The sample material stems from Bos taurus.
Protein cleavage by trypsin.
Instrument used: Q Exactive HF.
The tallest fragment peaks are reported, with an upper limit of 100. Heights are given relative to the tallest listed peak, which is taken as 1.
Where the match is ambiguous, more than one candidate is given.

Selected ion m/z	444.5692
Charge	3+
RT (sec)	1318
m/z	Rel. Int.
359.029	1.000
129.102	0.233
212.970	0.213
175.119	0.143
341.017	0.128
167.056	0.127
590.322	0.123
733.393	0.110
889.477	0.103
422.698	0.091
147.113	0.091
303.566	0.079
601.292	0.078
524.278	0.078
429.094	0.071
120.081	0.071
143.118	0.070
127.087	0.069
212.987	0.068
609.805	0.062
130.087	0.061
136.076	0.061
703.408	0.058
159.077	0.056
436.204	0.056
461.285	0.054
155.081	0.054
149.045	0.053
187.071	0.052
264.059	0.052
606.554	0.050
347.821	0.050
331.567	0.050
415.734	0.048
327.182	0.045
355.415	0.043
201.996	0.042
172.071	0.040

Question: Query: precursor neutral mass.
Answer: Result 1330.686 Da; calc: (m/z − 1.00728) × 3.

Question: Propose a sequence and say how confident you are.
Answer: LGNSADALESAKR
Confidence in the match: almost certain, 99%

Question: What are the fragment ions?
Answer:
y1 175.119
y5 590.322
y8 889.477
y12-NH3++ 601.292
y10++ 524.278
a2 143.118
y12++ 609.805
y6 703.408
y4 461.285

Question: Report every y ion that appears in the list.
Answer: y1, y4, y5, y6, y8, y10 and y12.

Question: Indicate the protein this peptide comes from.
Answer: Peroxisomal membrane protein 11B (PEX11B, Q148K5), residues 61 to 73.

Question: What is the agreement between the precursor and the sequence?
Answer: The calculated value is m/z 444.5686, and the resulting error is +1.3 ppm.

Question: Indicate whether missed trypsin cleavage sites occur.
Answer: n = 1; after K12.